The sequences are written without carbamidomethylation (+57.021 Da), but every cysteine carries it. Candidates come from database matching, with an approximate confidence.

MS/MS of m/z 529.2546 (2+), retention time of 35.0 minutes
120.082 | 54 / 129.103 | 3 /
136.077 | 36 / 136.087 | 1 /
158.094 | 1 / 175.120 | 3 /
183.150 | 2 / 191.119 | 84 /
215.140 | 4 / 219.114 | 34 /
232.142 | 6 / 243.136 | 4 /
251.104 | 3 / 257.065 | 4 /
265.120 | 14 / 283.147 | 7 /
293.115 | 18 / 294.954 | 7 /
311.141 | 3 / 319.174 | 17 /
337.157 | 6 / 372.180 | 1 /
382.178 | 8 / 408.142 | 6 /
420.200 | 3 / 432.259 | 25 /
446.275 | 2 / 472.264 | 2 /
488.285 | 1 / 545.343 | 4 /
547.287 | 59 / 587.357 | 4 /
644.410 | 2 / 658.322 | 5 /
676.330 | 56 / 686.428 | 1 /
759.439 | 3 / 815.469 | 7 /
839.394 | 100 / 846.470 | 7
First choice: AFYEDLSGR
Estimated confidence: 99%
Molecular formula: C47H68N12O16; Error: +6.6 ppm; Cleavages seen: 7 of 8; From protein: Protein Aster-B (GRAMD1B, Q3KR37); Location: 366-374; Taxon: Homo sapiens; Neutral mass: 1056.495 Da; Residues whose order the peaks leave open: A1-F2
Fragment matches: imm F = 120.082 | imm Y = 136.077 | y1-NH3 = 158.094 | y1 = 175.120 | a2 = 191.119 | b2 = 219.114 | y2 = 232.142 | internal YE-CO = 265.120 | internal FY-CO = 283.147 | internal YE = 293.115 | internal FY = 311.141 | y3 = 319.174 | b3 = 382.178 | internal YED = 408.142 | y7^2+ = 420.200 | y4 = 432.259 | y5 = 547.287 | y6-H2O = 658.322 | y6 = 676.330 | y7 = 839.394

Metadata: The sample was sourced from Homo sapiens. Fragmentation method: HCD.